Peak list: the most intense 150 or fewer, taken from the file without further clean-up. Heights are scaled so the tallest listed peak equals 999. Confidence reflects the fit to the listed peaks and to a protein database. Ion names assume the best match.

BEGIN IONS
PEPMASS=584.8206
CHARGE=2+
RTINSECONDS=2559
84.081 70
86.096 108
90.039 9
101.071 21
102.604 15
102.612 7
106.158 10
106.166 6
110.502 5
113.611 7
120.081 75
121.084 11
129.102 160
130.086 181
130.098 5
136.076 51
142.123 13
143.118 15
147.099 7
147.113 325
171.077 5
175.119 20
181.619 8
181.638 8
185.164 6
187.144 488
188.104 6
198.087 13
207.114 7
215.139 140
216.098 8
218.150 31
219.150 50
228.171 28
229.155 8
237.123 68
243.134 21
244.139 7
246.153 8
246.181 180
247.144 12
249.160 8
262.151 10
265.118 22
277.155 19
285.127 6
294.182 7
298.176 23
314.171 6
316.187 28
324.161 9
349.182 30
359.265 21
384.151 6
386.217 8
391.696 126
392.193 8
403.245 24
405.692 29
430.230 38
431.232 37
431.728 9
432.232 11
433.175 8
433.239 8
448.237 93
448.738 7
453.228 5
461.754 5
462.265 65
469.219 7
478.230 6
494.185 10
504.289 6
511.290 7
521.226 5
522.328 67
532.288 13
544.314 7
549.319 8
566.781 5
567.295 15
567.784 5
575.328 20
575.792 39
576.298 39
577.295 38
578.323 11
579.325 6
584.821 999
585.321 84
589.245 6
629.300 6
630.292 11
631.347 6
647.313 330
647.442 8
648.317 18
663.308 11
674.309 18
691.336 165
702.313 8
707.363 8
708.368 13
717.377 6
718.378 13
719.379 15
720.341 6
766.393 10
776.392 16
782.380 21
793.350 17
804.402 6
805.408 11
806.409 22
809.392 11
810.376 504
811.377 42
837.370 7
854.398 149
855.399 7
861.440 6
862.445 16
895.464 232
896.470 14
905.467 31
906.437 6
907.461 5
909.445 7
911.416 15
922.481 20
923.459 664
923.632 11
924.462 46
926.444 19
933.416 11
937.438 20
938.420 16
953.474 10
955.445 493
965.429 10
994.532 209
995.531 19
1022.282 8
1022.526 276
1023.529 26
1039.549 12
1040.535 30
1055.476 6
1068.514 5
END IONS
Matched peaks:
y1: 147.113
y2: 246.181
y3: 359.265
y4: 522.328
y6: 766.393
y7++: 461.754
y8++: 511.290
b2: 247.144
b3: 403.245
b4: 532.288
b5: 647.313
b5++: 324.161
b6: 810.376
b6++: 405.692
b7: 923.459
b8: 1022.526
y1-H2O: 129.102
y1-NH3: 130.086
y2-H2O: 228.171
y2-NH3: 229.155
b3-NH3: 386.217
b5-H2O: 629.300
b5-NH3: 630.292
b6-NH3: 793.350
b7-NH3: 906.437
b7-H2O++: 453.228
a2: 219.150
a4: 504.289
a6: 782.380
a7: 895.464
a8: 994.532
precursor++: 584.821
int. YL-CO: 249.160
int. YL: 277.155
int. EDYL: 521.226
imm(K-NH3): 84.081
imm(L/I): 86.096
imm(F): 120.081
imm(Y): 136.076
imm(F) isotope: 121.084
precursor++ isotope: 585.321
b5 isotope: 648.317
b6 isotope: 811.377
a7 isotope: 896.470
b7 isotope: 924.462
a8 isotope: 995.531
b8 isotope: 1023.529
Top hit: FVREDYLVK
Posterior probability: 99%
Mods: none | Elemental formula: C55H85N13O15 | Monoisotopic mass: 1167.6288 Da | Share of listed intensity explained: 63% | Backbone bonds with an ion: 8 of 8 | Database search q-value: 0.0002 | Precursor neutral mass: 1167.627 Da
Likely co-fragmented peptide: TITYNDLSSR/2 at m/z 585.29, with y1 175.119, b2 215.139, y2 262.151, b3 316.187, y3 349.182, y4 462.265, y5 577.295, y6 691.336, y7 854.398, y8 955.445

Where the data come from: organism=Arabidopsis thaliana. The sample: genotype: DCS3 overexpression (HA tag); treatment: immunoprecipitation bait DCS3 (HA tag). Digested with trypsin. The spectra come from Orbitrap Fusion, and fragmentation was by HCD.